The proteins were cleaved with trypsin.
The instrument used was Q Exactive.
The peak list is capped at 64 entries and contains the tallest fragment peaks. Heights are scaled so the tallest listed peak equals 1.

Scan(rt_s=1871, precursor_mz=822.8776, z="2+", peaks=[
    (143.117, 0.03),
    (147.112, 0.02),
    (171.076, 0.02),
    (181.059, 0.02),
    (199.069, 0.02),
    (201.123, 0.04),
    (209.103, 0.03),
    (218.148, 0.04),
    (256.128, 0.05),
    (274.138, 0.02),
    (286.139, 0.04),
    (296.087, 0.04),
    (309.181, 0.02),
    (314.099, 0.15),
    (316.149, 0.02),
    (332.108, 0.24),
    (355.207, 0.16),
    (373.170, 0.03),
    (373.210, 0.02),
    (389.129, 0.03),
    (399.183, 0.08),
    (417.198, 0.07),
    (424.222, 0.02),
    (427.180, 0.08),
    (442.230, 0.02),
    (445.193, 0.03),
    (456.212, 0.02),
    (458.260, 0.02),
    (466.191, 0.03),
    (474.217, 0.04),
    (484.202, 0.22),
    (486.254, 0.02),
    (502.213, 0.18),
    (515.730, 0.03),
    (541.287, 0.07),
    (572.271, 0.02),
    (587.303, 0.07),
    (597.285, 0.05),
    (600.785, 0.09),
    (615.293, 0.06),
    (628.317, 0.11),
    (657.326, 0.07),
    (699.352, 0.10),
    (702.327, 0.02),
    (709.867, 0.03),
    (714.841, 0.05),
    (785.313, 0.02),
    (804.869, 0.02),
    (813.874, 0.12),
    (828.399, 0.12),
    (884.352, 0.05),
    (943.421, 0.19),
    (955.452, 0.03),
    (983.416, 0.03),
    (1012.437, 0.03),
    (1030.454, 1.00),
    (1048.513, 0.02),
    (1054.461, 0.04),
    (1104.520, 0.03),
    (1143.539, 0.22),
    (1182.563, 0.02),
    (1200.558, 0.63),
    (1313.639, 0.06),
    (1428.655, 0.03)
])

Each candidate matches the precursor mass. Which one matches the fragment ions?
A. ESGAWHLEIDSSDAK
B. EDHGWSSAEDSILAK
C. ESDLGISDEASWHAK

Candidate C.

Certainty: 0.99
Fragment assignments:
y1: 147.112
b2-H2O: 199.069
y2-NH3: 201.123
internal-HA: 209.103
y2: 218.148
internal-DLG: 286.139
b3-H2O: 314.099
internal-SDL: 316.149
b3: 332.108
y3: 355.207
internal-SDLG: 373.170
a4: 417.198
b4-H2O: 427.180
b4: 445.193
a5: 474.217
b5-H2O: 484.202
b5: 502.213
y9^2+: 515.730
y4: 541.287
y10^2+: 572.271
a6: 587.303
b6-H2O: 597.285
y11^2+: 600.785
b6: 615.293
y5: 628.317
y12^2+: 657.326
y6: 699.352
b7: 702.327
y13^2+: 714.841
parent-H2O^2+: 813.874
y7: 828.399
y8: 943.421
y9-H2O: 1012.437
y9: 1030.454
y10: 1143.539
y11-H2O: 1182.563
y11: 1200.558
y12: 1313.639
y13: 1428.655